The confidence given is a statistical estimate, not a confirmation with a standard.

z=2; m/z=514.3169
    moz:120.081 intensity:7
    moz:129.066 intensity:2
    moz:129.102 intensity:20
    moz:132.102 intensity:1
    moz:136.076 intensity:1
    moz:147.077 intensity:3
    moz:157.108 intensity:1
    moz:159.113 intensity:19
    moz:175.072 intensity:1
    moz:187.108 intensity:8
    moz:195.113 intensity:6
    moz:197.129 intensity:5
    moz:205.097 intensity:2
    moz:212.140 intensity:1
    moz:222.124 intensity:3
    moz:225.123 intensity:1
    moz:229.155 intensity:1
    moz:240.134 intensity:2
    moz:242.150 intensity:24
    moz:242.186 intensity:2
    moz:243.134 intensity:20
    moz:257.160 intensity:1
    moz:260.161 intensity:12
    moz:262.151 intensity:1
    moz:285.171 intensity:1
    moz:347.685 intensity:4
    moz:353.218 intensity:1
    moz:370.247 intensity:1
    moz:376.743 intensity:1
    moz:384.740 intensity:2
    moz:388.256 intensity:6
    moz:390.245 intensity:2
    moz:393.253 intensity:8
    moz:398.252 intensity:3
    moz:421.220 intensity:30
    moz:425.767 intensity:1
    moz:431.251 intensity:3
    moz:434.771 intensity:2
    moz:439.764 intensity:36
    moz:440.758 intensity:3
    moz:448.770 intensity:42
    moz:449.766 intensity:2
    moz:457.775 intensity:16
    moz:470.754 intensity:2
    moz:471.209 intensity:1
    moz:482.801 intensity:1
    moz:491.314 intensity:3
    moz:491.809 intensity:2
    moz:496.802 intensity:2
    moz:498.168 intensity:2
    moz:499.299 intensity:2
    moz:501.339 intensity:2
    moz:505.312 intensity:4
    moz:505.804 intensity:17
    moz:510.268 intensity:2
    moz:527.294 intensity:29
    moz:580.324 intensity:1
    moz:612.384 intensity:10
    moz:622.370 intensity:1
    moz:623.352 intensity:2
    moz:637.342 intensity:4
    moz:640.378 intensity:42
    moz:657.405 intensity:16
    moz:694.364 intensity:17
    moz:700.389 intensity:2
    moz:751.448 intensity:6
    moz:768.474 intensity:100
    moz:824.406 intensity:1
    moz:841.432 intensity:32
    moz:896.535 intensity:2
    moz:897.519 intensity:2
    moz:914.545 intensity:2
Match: RQLEIKQI
Posterior probability: 75%
Other candidates: RIEQLKQL, probability 10%
Different peptides fit this precursor.
Observed mass: 1026.619 Da
Assigned peaks for the first candidate: 768.474 = b6, 640.378 = b5, 448.770 = b7++, 439.764 = b7-H2O++, 527.294 = b4, 242.150 = y2-H2O, 243.134 = y2-NH3, 505.804 = precursor-NH3++, 260.161 = y2, 612.384 = a5, 751.448 = b6-NH3, 388.256 = y3, 505.312 = precursor-H2O++, 398.252 = b3, 499.299 = a4, 242.186 = IK internal, 510.268 = b4-NH3, 896.535 = b7, 501.339 = y4, 384.740 = b6++, 623.352 = b5-NH3, 622.370 = b5-H2O, 132.102 = y1, 285.171 = b2, 257.160 = KQ internal, 370.247 = y3-H2O

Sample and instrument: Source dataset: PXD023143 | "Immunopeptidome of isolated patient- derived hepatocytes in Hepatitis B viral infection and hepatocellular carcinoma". Taxon: Homo sapiens. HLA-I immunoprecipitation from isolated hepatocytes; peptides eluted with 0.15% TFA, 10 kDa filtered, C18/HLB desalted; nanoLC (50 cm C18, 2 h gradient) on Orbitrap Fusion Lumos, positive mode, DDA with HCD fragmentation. Conditions of this sample: extract: HLA-I bound peptides (immunoprecipitation). The analysis was done without digesting the sample with a protease. MS2 spectra: HCD, acquired on Orbitrap Fusion Lumos.